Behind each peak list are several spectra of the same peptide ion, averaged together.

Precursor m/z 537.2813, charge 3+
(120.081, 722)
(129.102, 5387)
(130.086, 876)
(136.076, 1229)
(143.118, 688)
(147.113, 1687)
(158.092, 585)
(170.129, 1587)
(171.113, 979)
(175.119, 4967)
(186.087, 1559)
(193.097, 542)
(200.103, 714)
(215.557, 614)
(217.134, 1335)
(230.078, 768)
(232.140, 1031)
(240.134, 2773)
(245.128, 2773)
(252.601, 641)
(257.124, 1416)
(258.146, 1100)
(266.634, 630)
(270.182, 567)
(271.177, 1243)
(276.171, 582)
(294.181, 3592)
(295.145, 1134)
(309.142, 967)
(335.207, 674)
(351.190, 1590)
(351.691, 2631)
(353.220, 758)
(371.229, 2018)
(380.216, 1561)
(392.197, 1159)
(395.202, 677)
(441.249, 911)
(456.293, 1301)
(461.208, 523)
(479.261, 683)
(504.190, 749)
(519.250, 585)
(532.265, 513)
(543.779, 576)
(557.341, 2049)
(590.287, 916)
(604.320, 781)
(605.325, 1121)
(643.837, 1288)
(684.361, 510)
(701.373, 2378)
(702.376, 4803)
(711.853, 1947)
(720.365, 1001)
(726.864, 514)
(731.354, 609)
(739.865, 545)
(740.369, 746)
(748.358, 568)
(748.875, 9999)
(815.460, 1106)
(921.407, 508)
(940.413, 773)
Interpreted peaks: 143.12 -> a2 | 158.09 -> y1-NH3 | 171.11 -> b2 | 175.12 -> y1 | 271.18 -> y2-NH3 | 456.29 -> y4 | 479.26 -> y8++ | 543.78 -> y9++ | 557.34 -> y5 | 643.84 -> y11++ | 711.85 -> y12-NH3++ | 720.37 -> y12++ | 739.87 -> y13-H2O++ | 740.37 -> y13-NH3++ | 748.88 -> y13++
Matches:
* IGH(ox)TVEREDTPAIR (confidence 99%)
Share of listed intensity explained: 31%
Protein match: Large ribosomal subunit protein uL30 (rpmD, P0AG51)
Location: 32-45
Organism: Escherichia coli

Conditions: The sample was sourced from Escherichia coli. Fragmentation was done with HCD.